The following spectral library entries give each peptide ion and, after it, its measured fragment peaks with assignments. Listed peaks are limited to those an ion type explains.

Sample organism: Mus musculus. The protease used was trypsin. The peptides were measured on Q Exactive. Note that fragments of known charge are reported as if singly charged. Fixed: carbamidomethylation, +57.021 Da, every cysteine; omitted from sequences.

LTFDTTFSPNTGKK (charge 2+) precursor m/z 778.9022
120.0813, int 100 (immonium F)
129.1025, int 29 (y1-H2O)
130.0863, int 8 (y1-NH3)
147.1130, int 19 (y1)
185.0923, int 9 (internal SP)
187.1448, int 36 (a2)
197.1292, int 14 (b2-H2O)
199.0708, int 2 (internal DT-H2O)
212.1040, int 5 (internal PN)
215.1396, int 29 (b2)
217.0818, int 6 (internal DT)
221.1287, int 33 (internal TF-CO)
231.1144, int 6 (internal TF-H2O)
235.1085, int 4 (internal FS)
249.1247, int 6 (internal TF)
263.1039, int 17 (internal FD)
275.2097, int 5 (y2)
332.2305, int 8 (y3)
344.1991, int 5 (b3-H2O)
346.1428, int 6 (internal TFD-H2O)
364.1533, int 23 (internal TFD)
433.2792, int 7 (y4)
498.2706, int 21 (internal PNTGK)
644.3762, int 62 (y6)
731.4052, int 49 (y7)
878.4805, int 30 (y8)
979.5251, int 19 (y9)
1080.5811, int 9 (y10)
1195.6021, int 9 (y11)
How sure: 99%

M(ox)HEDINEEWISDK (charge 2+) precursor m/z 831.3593
129.1018, int 47 (y1-H2O)
130.0856, int 18 (y1-NH3)
147.1123, int 70 (y1)
159.0910, int 70 (immonium W)
221.1034, int 90 (b2-CH4SO)
257.1061, int 7 (a2)
262.1399, int 22 (y2)
285.1010, int 46 (b2)
349.1728, int 100 (y3)
414.1428, int 21 (b3)
462.2583, int 24 (y4)
465.1708, int 10 (b4-CH4SO)
529.1754, int 9 (b4)
How sure: 99%

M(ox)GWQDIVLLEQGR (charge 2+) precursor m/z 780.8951
158.0926, int 5 (y1-NH3)
159.0917, int 100 (immonium W)
175.1187, int 34 (y1)
177.0689, int 5 (a2)
205.0638, int 34 (b2)
232.1402, int 10 (y2)
327.1472, int 14 (b3-CH4SO)
360.2011, int 37 (y3)
391.1459, int 40 (b3)
489.2413, int 16 (y4)
715.4115, int 54 (y6)
814.4827, int 78 (y7)
927.5599, int 15 (y8)
1042.5847, int 9 (y9)
1170.6461, int 52 (y10)
How sure: 99%

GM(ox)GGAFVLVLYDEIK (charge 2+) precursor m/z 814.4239
120.0809, int 70 (immonium F)
129.1019, int 31 (y1-H2O)
130.0860, int 15 (y1-NH3)
136.0760, int 13 (immonium Y)
141.0652, int 37 (b2-CH4SO)
147.1125, int 30 (y1)
186.0869, int 10 (internal GGA)
198.0871, int 12 (b3-CH4SO)
205.0639, int 45 (b2)
260.1964, int 45 (y2)
262.0852, int 13 (b3)
312.2288, int 9 (internal VLV)
318.1819, int 8 (internal AFV)
326.1455, int 100 (b5-CH4SO)
333.1556, int 8 (internal GGAF)
360.2281, int 27 (internal FVL)
371.2285, int 14 (y3-H2O)
389.2412, int 11 (y3)
392.1815, int 17 (internal LYD)
408.1407, int 43 (internal YDE)
473.2149, int 41 (b6-CH4SO)
504.2666, int 29 (y4)
521.2249, int 35 (internal LYDE)
572.2839, int 10 (b7-CH4SO)
667.3295, int 70 (y5)
780.4111, int 48 (y6)
879.4847, int 13 (y7)
880.4850, int 13 (y7+i)
992.5631, int 75 (y8)
1091.6385, int 14 (y9)
How sure: 99%

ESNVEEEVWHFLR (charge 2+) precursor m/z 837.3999
120.0808, int 10 (immonium F)
159.0909, int 4 (immonium W)
175.1192, int 37 (y1)
186.1235, int 20 (internal NV-CO)
189.0871, int 3 (a2)
199.0717, int 17 (b2-H2O)
201.1235, int 100 (internal VE-CO)
202.0827, int 16 (internal SN)
214.1191, int 6 (internal NV)
217.0817, int 4 (b2)
229.1187, int 57 (internal VE)
261.1606, int 2 (internal FL)
288.2016, int 13 (y2)
313.1145, int 43 (b3-H2O)
331.1262, int 21 (b3)
388.1366, int 5 (internal EEE)
402.1997, int 7 (a4)
412.1845, int 3 (b4-H2O)
430.1974, int 6 (b4)
435.2732, int 25 (y3)
555.3034, int 7 (y4-NH3)
572.3301, int 33 (y4)
672.3391, int 4 (y10²⁺)
758.4130, int 42 (y5)
857.4796, int 14 (y6)
986.5248, int 20 (y7)
1115.5574, int 39 (y8)
1227.5757, int 8 (y9-NH3)
1244.6074, int 76 (y9)
1343.6833, int 6 (y10)
How sure: 99%